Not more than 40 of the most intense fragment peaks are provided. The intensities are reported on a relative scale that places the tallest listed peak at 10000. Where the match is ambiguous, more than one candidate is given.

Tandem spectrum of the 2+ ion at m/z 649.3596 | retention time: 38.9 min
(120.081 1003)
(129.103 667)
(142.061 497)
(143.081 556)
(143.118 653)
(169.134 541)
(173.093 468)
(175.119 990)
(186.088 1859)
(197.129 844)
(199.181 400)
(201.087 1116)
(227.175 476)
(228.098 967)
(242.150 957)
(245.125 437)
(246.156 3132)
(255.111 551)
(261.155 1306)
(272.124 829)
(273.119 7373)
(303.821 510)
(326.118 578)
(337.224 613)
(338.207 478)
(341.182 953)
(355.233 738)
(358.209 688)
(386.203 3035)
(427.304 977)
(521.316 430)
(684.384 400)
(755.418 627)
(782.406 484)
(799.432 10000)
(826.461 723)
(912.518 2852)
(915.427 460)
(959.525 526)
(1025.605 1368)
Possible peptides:
1. (+57.02)-TNIIPVIEDAR (prob. 0.55)
2. (+57.02)-TNIIPVLEDAR (prob. 0.20)
Leucine and isoleucine cannot be told apart here.
Neutral mass: 1296.705 Da
Explained peaks (top candidate):
y1: 175.12
y2: 246.16
y7: 799.43
y8: 912.52
y9: 1025.61
b2: 273.12
b3: 386.20
y7-17: 782.41
b2-18: 255.11
a2: 245.13
a3: 358.21
int. PV-28: 169.13
int. PV: 197.13
int. II-28: 199.18
int. II: 227.18

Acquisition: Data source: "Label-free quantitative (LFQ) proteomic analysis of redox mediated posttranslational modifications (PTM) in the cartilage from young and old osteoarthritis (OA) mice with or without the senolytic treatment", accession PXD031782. Taxonomy: Mus musculus. The sample: strain: C57BL/6; material: knee joint cartilage; health: osteoarthritis (anterior cruciate ligament transection). Protease for the digest: trypsin. The mass spectrometer was Q Exactive HF.